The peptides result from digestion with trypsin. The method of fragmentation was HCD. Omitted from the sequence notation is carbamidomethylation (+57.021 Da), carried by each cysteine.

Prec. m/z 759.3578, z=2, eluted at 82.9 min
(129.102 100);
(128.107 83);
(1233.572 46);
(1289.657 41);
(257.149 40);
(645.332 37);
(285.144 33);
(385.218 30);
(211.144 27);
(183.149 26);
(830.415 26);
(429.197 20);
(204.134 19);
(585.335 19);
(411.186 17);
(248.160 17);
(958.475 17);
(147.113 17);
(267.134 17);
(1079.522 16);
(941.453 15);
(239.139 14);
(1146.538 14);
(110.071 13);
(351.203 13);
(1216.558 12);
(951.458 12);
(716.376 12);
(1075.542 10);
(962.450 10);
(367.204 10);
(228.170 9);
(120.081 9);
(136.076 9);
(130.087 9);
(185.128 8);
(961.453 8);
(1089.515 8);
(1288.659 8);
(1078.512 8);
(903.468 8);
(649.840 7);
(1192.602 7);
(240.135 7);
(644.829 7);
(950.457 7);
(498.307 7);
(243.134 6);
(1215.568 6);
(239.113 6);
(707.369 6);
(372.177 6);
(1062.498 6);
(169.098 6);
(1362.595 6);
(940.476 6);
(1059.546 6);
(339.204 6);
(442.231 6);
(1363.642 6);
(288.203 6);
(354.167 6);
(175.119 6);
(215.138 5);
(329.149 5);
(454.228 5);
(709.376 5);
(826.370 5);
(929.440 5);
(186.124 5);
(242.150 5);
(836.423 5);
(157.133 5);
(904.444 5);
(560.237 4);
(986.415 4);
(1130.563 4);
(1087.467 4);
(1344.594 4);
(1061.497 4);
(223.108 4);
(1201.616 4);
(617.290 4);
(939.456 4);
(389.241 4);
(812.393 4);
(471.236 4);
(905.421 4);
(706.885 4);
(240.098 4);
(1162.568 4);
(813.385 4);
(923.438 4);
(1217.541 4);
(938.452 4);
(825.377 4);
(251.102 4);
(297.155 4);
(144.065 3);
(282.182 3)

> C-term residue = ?
Lysine, symbol K.

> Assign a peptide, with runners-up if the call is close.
{"(+42.01)-LESGMQNMSIHTK": "99%"}

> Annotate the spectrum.
110.071 [immonium H] | 128.107 [a1] | 129.102 [y1-H2O] | 130.087 [y1-NH3] | 147.113 [y1] | 239.113 [internal HT] | 248.160 [y2] | 257.149 [a2] | 267.134 [b2-H2O] | 285.144 [b2] | 354.167 [b3-H2O] | 367.204 [y3-H2O] | 372.177 [b3] | 385.218 [y3] | 411.186 [b4-H2O] | 429.197 [b4] | 498.307 [y4] | 560.237 [b5] | 585.335 [y5] | 617.290 [y11++] | 716.376 [y6] | 813.385 [y7-NH3] | 830.415 [y7] | 940.476 [y8-H2O] | 941.453 [y8-NH3] | 958.475 [y8] | 1089.515 [y9] | 1146.538 [y10] | 1215.568 [y11-H2O] | 1233.572 [y11] | 1344.594 [y12-H2O]